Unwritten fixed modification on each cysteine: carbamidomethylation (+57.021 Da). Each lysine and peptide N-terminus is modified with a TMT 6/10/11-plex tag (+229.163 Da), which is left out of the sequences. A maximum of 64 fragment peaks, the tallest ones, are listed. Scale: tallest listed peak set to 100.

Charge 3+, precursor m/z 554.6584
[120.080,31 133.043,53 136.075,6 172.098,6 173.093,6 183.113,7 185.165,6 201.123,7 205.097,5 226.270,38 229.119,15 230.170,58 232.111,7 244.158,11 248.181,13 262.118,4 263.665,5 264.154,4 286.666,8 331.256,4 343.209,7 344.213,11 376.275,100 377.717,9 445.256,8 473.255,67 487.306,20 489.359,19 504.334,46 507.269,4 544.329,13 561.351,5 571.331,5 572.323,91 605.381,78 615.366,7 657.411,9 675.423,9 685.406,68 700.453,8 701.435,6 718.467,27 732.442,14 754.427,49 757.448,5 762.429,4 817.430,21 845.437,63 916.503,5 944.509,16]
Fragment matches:
m/z 133.04: C(cam) immonium
m/z 201.12: internal EV-CO
m/z 229.12: internal EV
m/z 230.17: tag ion
m/z 244.16: y2-NH3^2
m/z 344.21: b1
m/z 376.28: y1
m/z 445.26: a2
m/z 473.26: b2
m/z 487.31: y2-NH3
m/z 504.33: y2
m/z 544.33: a3
m/z 572.32: b3
m/z 605.38: y3
m/z 657.41: a4
m/z 685.41: b4
m/z 700.45: y4-H2O
m/z 701.44: y4-NH3
m/z 718.47: y4
m/z 845.44: b5
m/z 944.51: b6
Sequence: NEVLCVLTQK
P(correct): 99%
Modified residues: only the fixed ones; Chemical formula: C67[13C]8H130N16[15N]2O21S; Monoisotopic mass: 1660.9588 Da; Cleavages seen: 9 of 9; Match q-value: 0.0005; Source protein: Gasdermin-E (GSDME, O60443); Taxon: Homo sapiens; Observed mass: 1660.953 Da

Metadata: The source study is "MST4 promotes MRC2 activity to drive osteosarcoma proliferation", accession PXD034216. The specimen is from Homo sapiens. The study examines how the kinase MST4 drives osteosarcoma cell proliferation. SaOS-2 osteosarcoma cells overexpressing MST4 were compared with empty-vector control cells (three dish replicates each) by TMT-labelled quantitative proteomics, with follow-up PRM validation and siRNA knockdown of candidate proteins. The sample: strain: SaOS-2; material: osteosarcoma cells; tmt mix: MST4 overexpression and empty vector control, three replicates each. Digest: trypsin. Mass spectrometer Orbitrap Fusion, fragmentation HCD.